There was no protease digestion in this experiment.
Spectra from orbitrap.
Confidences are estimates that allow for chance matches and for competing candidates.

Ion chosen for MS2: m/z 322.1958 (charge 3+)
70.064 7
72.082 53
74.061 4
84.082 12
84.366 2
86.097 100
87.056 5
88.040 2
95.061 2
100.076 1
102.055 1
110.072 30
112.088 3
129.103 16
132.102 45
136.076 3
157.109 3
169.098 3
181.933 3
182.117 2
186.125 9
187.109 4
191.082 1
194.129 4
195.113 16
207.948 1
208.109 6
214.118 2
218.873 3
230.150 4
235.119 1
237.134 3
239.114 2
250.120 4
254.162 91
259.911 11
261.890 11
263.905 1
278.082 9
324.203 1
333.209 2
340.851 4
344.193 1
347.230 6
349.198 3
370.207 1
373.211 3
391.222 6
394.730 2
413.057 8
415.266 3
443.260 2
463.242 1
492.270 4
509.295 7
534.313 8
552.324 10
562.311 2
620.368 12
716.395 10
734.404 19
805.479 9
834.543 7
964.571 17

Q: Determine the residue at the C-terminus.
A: Leucine or isoleucine, symbol L/I.

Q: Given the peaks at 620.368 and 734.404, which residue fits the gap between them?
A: The two peaks differ by 114.036; this matches asparagine (N), residue mass 114.043.

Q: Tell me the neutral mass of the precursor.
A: M = (m/z − 1.00728) × 3 = 963.566 Da.

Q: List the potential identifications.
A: RPHTKNVL, 99%

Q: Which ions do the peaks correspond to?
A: 132.102 -> y1, 254.162 -> b2, 391.222 -> b3, 492.270 -> b4, 620.368 -> b5, 734.404 -> b6, 237.134 -> b2-NH3, 373.211 -> b3-H2O, 187.109 -> b3-H2O++, 716.395 -> b6-H2O, 964.571 -> parent, 186.125 -> int NV-CO, 214.118 -> int NV, 230.150 -> int TK, 235.119 -> int PH, 239.114 -> int HT, 344.193 -> int TKN, 443.260 -> int TKNV, 70.064 -> imm(P), 72.082 -> imm(V), 74.061 -> imm(T), 84.082 -> imm(K-NH3), 86.097 -> imm(L/I), 87.056 -> imm(N), 110.072 -> imm(H), 112.088 -> imm(R-NH3)

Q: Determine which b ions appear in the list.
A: b2, b3, b4, b5 and b6.

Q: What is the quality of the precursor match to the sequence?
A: Error +4.3 ppm vs. calculated m/z 322.1944.

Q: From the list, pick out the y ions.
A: y1.

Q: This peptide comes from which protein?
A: Transformation/transcription domain-associated protein (TRRAP, Q9Y4A5), residues 107 to 114.